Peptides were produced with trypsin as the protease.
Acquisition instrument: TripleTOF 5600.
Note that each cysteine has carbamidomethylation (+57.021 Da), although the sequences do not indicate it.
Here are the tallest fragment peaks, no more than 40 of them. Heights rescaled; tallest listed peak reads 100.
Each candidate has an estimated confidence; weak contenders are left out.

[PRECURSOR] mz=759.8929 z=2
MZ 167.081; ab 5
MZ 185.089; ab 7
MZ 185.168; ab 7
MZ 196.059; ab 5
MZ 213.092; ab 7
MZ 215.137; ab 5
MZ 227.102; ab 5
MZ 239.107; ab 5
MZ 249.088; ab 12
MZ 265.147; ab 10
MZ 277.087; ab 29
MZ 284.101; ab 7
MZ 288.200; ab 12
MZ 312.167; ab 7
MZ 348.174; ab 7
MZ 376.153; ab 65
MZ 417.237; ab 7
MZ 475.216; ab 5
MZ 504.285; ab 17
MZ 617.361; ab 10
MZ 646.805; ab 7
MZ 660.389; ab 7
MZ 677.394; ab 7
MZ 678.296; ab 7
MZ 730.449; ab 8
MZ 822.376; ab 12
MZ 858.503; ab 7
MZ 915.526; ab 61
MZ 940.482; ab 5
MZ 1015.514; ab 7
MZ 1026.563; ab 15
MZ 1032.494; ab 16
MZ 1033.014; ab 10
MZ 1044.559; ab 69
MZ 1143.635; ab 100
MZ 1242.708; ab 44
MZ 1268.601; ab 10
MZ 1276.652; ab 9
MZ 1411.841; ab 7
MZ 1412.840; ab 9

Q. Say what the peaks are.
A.
y2 288.200
y4 504.285
y5 617.361
y6 730.449
y7 858.503
y8 915.526
y9 1044.559
y10 1143.635
y11 1242.708
b2 277.087
b3 376.153
b4 475.216
b9 1015.514
y9-H2O 1026.563
a2 249.088

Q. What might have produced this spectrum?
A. M(+15.99)EVVEGQLLSEIR
Reliability: high, 99%
Other candidates: none close